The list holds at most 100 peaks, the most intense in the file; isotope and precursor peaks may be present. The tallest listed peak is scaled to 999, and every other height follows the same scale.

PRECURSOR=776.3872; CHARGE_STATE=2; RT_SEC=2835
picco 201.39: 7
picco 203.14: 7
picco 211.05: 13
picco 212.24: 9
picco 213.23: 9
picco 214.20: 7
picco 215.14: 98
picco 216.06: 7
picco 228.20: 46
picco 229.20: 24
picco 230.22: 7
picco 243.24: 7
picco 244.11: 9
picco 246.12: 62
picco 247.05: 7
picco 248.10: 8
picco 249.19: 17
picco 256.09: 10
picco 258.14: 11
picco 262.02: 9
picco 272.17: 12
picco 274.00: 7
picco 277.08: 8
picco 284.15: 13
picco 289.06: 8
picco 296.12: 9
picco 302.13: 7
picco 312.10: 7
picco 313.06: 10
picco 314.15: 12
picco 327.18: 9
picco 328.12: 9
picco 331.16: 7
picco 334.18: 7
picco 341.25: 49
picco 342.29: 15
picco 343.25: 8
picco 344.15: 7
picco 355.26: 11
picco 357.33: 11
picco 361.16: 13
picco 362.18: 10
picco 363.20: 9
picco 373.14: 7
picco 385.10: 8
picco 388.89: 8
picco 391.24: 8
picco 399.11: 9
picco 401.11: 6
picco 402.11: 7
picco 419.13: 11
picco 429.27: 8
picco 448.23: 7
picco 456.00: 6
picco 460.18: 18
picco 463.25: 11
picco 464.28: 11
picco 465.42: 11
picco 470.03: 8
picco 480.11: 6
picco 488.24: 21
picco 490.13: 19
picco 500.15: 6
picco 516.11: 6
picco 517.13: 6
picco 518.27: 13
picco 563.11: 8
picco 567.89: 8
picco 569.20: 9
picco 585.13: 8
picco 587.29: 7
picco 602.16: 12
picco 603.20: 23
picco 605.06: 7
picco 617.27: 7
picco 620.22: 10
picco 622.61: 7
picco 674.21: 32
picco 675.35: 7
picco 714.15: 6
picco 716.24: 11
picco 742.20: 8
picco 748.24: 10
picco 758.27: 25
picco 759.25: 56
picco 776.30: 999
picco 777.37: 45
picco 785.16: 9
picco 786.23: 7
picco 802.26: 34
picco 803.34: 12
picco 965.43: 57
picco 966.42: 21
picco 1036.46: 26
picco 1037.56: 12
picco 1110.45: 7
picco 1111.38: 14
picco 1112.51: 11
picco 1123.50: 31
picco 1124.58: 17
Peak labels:
246.12 y2 +AR
361.16 y3 +D
490.13 y4 +E
603.20 y5 +I
674.21 y6 +A
802.26 y7 +Q
965.43 y8 +Y
1036.46 y9 +A
1123.50 y10 +S
215.14 b2 +TL
314.15 b3 +V
429.27 b4 +D
516.11 b5 +S
587.29 b6 +A
228.20 y2-H2O
296.12 b3-H2O
569.20 b6-H2O
401.11 a4
488.24 a5
675.35 y6 iso1
803.34 y7 iso1
966.42 y8 iso1
1037.56 y9 iso1
1124.58 y10 iso1
Sequence: TLVDSAYQAIEDAR
Reliability: 99%
Modifications: none
Calculated monoisotopic mass: 1550.7577 Da
Precursor error: +1.4 ppm
Matched intensity: 24%
Protein match: Uncharacterized protein YpzA (ypzA, O32007)
Species: Bacillus subtilis
Residues whose order the peaks leave open: T1-L2, A13-R14

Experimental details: Species of origin: Bacillus subtilis subsp. subtilis NCIB 3610 = ATCC 6051 = DSM 10. The sample: strain: NCIB 3610; material: pellicle biofilm cells; time: 28 h. enzyme=trypsin. Peptides were fragmented with HCD. Expect fragment mass errors of up to 0.5 m/z.